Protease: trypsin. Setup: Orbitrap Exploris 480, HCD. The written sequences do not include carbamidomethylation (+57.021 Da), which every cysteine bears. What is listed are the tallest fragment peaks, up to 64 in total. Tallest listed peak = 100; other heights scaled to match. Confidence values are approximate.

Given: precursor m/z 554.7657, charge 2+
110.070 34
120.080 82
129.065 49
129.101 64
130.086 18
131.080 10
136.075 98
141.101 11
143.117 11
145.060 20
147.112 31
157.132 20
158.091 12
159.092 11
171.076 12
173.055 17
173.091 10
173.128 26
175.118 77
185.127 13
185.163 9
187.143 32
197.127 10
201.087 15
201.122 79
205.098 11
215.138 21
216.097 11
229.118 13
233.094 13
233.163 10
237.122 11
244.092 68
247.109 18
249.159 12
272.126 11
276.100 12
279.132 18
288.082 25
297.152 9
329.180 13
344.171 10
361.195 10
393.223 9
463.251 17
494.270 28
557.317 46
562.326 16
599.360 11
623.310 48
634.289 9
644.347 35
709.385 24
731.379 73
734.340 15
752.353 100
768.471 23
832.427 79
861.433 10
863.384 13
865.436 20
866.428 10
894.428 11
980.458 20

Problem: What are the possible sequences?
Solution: GADIEETAFR (99%)

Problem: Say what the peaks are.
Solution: 175.118 (y1) | 393.223 (y3) | 494.270 (y4) | 623.310 (y5) | 752.353 (y6) | 865.436 (y7) | 980.458 (y8) | 129.065 (b2) | 244.092 (b3) | 158.091 (y1-NH3) | 734.340 (y6-H2O) | 216.097 (a3) | 120.080 (immonium F)

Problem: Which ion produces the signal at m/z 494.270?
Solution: The ion at m/z 494.270 is y4, corresponding to the last 4 residues (TAFR), charge 1+.

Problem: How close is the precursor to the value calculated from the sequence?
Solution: Referenced to the computed m/z of 554.7671, the error is -2.5 ppm.

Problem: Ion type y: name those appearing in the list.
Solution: y1, y3, y4, y5, y6, y7 and y8.

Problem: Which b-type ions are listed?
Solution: b2 and b3.